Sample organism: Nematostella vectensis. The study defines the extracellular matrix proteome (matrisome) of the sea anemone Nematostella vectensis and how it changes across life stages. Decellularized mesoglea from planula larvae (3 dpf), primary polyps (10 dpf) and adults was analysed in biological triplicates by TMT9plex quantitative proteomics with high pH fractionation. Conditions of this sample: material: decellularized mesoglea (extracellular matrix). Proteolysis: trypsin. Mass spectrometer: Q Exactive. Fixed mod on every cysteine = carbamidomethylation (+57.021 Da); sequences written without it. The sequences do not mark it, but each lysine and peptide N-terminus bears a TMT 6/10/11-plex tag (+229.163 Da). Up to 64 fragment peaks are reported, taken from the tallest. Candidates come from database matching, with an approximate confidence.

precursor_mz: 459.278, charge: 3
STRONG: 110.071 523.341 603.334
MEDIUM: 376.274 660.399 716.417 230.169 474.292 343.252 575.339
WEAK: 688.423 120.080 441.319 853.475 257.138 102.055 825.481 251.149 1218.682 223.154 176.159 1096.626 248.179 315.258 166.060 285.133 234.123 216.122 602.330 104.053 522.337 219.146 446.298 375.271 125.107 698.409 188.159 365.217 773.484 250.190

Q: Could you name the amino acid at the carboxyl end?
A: That is lysine (K).

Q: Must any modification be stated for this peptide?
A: None.

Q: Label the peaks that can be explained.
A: 110.071 = Imm-H; 523.341 = y2; 603.334 = b3; 376.274 = y1; 660.399 = y3; 716.417 = b4; 230.169 = whole tag; 474.292 = b2; 343.252 = b1; 575.339 = a3; 688.423 = a4; 120.080 = Imm-F; 853.475 = b5; 257.138 = int HF-CO; 102.055 = Imm-E; 825.481 = a5; 251.149 = int LH; 223.154 = int LH-CO; 315.258 = a1; 285.133 = int HF; 104.053 = Imm-M; 446.298 = a2; 698.409 = b4-H2O; 773.484 = y4

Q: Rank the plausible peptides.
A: LMELHFK (firm, 99%)

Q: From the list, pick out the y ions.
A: y1, y2, y3 and y4.

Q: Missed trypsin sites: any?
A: The peptide contains none.